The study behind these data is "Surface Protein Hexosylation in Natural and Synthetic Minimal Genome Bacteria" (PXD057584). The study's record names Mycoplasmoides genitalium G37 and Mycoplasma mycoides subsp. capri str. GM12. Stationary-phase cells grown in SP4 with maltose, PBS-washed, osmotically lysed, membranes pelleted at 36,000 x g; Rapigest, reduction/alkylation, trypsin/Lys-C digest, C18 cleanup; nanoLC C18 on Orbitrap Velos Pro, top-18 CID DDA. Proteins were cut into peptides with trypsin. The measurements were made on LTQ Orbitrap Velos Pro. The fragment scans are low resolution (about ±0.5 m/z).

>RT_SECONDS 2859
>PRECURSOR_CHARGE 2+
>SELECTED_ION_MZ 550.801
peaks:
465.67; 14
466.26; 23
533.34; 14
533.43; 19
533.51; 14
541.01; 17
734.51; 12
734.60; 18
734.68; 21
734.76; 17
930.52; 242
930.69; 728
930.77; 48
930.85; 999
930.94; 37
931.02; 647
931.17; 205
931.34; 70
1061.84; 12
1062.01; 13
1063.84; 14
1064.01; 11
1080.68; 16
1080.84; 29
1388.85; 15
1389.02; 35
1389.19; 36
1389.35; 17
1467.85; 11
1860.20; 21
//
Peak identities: 734.68 y7 | 930.85 y9
Assignment: GIPVGINSDTK (confidence 60%); or another sequence or form (confidence 40%)
Precursor neutral mass: 1099.587 Da